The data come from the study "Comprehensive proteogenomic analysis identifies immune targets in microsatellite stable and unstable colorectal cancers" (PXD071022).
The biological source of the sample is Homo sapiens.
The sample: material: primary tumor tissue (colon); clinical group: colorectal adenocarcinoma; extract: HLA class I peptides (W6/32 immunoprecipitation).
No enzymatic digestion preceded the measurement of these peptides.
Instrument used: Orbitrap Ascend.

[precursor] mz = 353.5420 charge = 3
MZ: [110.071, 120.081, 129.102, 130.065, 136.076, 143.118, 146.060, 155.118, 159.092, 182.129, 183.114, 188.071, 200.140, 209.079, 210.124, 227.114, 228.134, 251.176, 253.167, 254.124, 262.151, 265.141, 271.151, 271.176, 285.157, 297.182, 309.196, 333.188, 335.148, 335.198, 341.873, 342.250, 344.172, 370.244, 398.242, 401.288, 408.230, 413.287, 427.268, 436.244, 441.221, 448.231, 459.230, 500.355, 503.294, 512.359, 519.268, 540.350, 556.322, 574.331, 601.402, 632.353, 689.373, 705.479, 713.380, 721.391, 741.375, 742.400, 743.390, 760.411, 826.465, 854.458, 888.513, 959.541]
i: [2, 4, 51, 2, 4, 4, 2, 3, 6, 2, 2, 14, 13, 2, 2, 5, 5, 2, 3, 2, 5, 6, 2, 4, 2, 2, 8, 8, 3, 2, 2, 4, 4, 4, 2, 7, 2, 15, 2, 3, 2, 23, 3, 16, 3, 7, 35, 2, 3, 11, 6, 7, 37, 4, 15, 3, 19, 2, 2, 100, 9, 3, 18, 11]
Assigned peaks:
y3 +SRW	448.231
y4 +A	519.268
y5 +L	632.353
y6 +G	689.373
y7 +A	760.411
y8 +K	888.513
y9 +A	959.541
b4	370.244
b5 +G	427.268
b6 +L	540.350
y2-17	344.172
y7-18	742.400
y7-17	743.390
y8-17^2+	436.244
a2	143.118
a4	342.250
a6	512.359
AK internal	200.140
AKA internal	271.176
imm W	159.092
Peptide call: VAKAGLASRW (very high)
Modified residues: none
Molecular formula: C48H79N15O12
Monoisotopic mass: 1057.6033 Da
Precursor mass error: +0.9 ppm
Share of listed intensity explained: 51%
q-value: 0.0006
Protein match: Amyloid beta A4 precursor protein-binding family B member 1-interacting protein (APBB1IP, Q7Z5R6)
Position in protein: 431-440
Organism: Homo sapiens
Stretches of unproven order: S8-W10